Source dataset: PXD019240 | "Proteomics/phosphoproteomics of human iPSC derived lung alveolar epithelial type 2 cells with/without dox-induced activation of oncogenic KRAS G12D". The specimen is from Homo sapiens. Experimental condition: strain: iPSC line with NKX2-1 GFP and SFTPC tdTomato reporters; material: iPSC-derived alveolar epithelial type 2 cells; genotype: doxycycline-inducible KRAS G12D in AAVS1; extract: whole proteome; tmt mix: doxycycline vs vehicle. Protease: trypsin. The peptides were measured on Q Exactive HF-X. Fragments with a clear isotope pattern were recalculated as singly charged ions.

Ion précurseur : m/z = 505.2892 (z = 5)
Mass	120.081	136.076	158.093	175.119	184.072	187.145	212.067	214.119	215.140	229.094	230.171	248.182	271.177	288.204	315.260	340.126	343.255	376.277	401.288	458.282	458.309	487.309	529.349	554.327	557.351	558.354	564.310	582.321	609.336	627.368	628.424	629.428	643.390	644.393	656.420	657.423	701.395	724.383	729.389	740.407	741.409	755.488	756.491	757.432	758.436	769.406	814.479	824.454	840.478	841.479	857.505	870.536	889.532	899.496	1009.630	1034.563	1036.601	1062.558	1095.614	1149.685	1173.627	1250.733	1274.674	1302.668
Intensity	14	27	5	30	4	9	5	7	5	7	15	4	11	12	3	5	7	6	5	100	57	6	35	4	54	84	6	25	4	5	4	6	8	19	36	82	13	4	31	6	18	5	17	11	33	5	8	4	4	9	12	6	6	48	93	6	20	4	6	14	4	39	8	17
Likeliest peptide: (+229.16)-HSQFIGYPITLFVEK(+229.16)ER
Estimated confidence: confident
Calculated monoisotopic mass: 2521.4099 Da | Precursor mass error: -0.1 ppm | Explained intensity: 29% | Bond coverage: 9 of 16 | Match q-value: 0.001 | Precursor neutral mass: 2521.410 Da | Residues the ladder does not order: H1-Q3, I5-G6, P8-I9, V13-E16
Explained peaks: 175.119 = y1; 889.532 = y5; 1036.601 = y6; 1149.685 = y7; 1250.733 = y8; 582.321 = b3; 729.389 = b4; 899.496 = b6; 1062.558 = b7; 158.093 = y1-NH3; 644.393 = y3-NH3; 564.310 = b3-H2O; 554.327 = a3; 701.395 = a4; 1034.563 = a7; 841.479 = prec³⁺; 120.081 = F immonium; 136.076 = Y immonium; 230.171 = tag ion